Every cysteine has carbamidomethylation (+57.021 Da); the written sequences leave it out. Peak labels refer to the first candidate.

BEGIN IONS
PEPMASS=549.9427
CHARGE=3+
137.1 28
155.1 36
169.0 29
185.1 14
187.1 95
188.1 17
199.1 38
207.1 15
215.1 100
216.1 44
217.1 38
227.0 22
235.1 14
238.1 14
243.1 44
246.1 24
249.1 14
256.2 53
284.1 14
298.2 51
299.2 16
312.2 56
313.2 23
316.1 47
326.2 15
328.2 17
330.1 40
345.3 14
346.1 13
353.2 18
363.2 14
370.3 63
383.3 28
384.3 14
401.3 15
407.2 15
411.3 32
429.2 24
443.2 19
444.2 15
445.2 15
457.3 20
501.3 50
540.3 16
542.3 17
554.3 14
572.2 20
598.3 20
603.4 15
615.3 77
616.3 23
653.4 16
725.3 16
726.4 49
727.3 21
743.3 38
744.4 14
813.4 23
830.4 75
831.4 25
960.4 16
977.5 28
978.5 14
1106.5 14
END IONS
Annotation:
155.1	y1 +K(+8.01)
256.2	y2 +T
370.3	y3 +N
501.3	y4 +M
615.3	y5 +N
743.3	y6 +Q
830.4	y7 +S
977.5	y8 +F
1106.5	y9 +E
215.1	b2 +VD
316.1	b3 +T
429.2	b4 +I
542.3	b5 +L
137.1	y1-H2O
353.2	y3-NH3
598.3	y5-NH3
725.3	y6-H2O
726.4	y6-NH3
813.4	y7-NH3
960.4	y8-NH3
298.2	b3-H2O
411.3	b4-H2O
653.4	b6-H2O
187.1	a2
616.3	y5 iso1
727.3	y6-NH3 iso1
744.4	y6 iso1
831.4	y7 iso1
978.5	y8 iso1
Peptide call: VDTILEFSQNMNTK(+8.01), confident, 99%
Modified residues: a heavy SILAC label on K14; Theoretical neutral mass: 1646.8065 Da; Share of listed intensity explained: 59%; Bond coverage: 12 of 13; From protein: Exportin-1 (XPO1, O14980); Species: Homo sapiens

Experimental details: Species of origin: Homo sapiens. The mass spectrometer was Orbitrap Fusion. Low-resolution MS/MS; allow 0.5 m/z on fragment masses.